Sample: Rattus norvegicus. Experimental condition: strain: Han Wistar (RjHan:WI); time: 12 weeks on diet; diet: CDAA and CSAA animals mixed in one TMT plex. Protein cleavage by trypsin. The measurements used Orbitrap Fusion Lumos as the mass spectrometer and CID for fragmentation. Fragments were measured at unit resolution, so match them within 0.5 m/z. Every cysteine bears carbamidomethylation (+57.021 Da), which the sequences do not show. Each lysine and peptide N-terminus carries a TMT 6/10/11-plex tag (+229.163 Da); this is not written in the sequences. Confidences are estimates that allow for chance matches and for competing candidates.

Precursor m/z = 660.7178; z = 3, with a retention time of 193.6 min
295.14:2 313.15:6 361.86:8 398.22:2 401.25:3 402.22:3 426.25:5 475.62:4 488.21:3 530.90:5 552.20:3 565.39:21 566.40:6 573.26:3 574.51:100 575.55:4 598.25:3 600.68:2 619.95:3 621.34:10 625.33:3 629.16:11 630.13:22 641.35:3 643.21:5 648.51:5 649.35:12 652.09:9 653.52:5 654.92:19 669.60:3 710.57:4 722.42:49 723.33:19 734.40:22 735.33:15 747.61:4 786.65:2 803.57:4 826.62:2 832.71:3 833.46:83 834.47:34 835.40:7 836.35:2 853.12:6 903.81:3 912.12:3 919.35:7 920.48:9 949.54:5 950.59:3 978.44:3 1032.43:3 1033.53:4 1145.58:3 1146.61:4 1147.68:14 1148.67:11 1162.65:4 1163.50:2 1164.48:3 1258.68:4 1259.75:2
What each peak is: 313.15 (y(5)++); 565.39 (y(10)-H2O++); 573.26 (b(8)++); 574.51 (y(10)++); 621.34 (b(3)); 625.33 (y(5)); 630.13 (b(9)++); 654.92 (parent-H2O+++); 722.42 (y(6)); 723.33 (y(6) iso1); 734.40 (b(4)); 803.57 (b(12)++); 833.46 (b(5)); 834.47 (b(5) iso1); 853.12 (b(13)++); 949.54 (y(8)); 950.59 (y(8) iso1); 1033.53 (y(9)-NH3); 1145.58 (b(8)); 1147.68 (y(10)); 1148.67 (y(10) iso1); 1258.68 (b(9)); 1259.75 (b(9) iso1)
Best match: YIDLVPTNLPHLVTR, 0.99
PTMs: only the fixed ones
Intensity explained: 70%
Cleavages seen: 9 of 14
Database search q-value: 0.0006
Protein match: Cytochrome P450 2C11 (Cyp2c11, P08683)
Protein positions: 358-372
Taxon: Rattus norvegicus
Measured neutral mass: 1979.132 Da
Residues the ladder does not order: Y1-D3, P6-T7, H11-L12, T14-R15